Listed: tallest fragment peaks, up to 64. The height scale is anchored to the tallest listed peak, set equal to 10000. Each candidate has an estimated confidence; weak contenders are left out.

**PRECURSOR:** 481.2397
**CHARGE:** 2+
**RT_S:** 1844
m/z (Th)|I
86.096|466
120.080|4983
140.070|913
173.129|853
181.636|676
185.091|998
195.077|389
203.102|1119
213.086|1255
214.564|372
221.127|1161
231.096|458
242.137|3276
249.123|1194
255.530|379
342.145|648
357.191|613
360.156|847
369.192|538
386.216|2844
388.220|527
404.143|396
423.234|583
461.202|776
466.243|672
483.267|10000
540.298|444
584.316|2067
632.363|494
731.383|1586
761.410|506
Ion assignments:
  483.267 y5
  120.080 imm. F
  242.137 y5^2
  386.216 y4
  584.316 y6
  731.383 y7
  213.086 b2-H2O
  249.123 int(TF)
  221.127 int(TF-CO)
  203.102 a2
  360.156 b3-H2O
  461.202 b4-H2O
  466.243 y5-NH3
  357.191 y7-H2O^2
  231.096 b2
Call: ETFTPPGGR 99%
Calculated monoisotopic mass: 960.4665 Da; Mass error: -1.7 ppm; Share of listed intensity explained: 78%; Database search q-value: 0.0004; Protein match: Uncharacterized protein AT4g32930 (At4g32930, O82636); Taxon: Arabidopsis thaliana; Precursor neutral mass: 960.465 Da; Specificity: one end was not made by the enzyme

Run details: Organism of origin: Arabidopsis thaliana. Experimental condition: genotype: DCS2 overexpression (YFP tag); treatment: immunoprecipitation bait DCS2 (YFP tag). Cleaved with trypsin. Instrument = Orbitrap Fusion; fragmentation = HCD.